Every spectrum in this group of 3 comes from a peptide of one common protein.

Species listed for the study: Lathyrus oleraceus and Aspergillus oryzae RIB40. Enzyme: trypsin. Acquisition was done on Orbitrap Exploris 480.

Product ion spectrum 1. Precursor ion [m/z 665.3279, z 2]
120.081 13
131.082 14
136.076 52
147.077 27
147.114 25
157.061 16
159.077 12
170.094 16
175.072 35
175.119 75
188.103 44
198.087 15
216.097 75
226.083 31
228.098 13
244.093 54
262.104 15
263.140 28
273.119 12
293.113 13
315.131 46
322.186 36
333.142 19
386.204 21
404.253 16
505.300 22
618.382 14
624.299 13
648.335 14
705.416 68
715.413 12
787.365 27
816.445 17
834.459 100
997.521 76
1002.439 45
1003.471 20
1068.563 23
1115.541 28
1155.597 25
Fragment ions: 147.114 is y1 +K, 404.253 is y4 +SAV, 505.300 is y5 +T, 618.382 is y6 +L, 705.416 is y7 +S, 834.459 is y8 +E, 997.521 is y9 +Y, 1068.563 is y10 +A, 1155.597 is y11 +S, 175.072 is b2 +SS, 262.104 is b3 +S, 333.142 is b4 +A, 816.445 is y8-H2O, 157.061 is b2-H2O, 244.093 is b3-H2O, 315.131 is b4-H2O, 147.077 is a2, 131.082 is internal SA-CO, 159.077 is internal SA, 293.113 is internal YE, 136.076 is immonium Y
Interpretation: SSSAYESLTSAVK
Certainty: 99%
Other candidates: n/a

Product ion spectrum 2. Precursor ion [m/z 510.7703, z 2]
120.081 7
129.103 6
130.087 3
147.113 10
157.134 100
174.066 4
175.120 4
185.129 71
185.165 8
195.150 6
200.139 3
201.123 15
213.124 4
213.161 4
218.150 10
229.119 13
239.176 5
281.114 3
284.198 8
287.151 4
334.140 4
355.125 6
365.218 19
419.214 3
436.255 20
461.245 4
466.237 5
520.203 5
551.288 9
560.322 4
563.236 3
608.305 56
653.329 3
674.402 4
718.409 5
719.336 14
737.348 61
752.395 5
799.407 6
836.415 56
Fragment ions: 147.113 is y1 +K, 218.150 is y2 +A, 365.218 is y3 +F, 436.255 is y4 +A, 551.288 is y5 +D, 608.305 is y6 +G, 737.348 is y7 +E, 836.415 is y8 +V, 185.129 is b2 +AL, 284.198 is b3 +V, 129.103 is y1-H2O, 130.087 is y1-NH3, 200.139 is y2-H2O, 201.123 is y2-NH3, 719.336 is y7-H2O, 157.134 is a2, 185.165 is internal LV-CO, 213.161 is internal LV, 229.119 is internal VE, 334.140 is internal DAF, 120.081 is immonium F
Interpretation: ALVEGDAFAK
Certainty: 99%
Other candidates: n/a

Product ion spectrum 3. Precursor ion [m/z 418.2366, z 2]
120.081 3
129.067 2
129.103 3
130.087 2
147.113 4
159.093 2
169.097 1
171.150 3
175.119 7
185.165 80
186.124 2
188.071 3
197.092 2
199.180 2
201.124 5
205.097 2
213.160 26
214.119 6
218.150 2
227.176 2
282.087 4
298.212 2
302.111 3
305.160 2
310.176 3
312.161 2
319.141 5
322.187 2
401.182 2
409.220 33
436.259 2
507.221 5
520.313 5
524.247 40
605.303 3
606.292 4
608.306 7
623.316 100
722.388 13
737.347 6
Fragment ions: 175.119 is y1 +R, 322.187 is y2 +F, 409.220 is y3 +S, 524.247 is y4 +D, 623.316 is y5 +V, 312.161 is y5 2+, 722.388 is y6 +V, 213.160 is b2 +LV, 305.160 is y2-NH3, 507.221 is y4-NH3, 605.303 is y5-H2O, 606.292 is y5-NH3, 185.165 is a2, 120.081 is immonium F
Interpretation: LVVDSFR
Certainty: 99%
Other candidates: n/a

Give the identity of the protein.
glucan 1,4-alpha-glucosidase (AO090003000321, Q2ULP9, Aspergillus oryzae).

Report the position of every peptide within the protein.
ALVEGDAFAK (222-231), LVVDSFR (307-313), SSSAYESLTSAVK (393-405).

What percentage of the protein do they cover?
Of the 493 residues in the protein, the peptides cover 30, or 6%.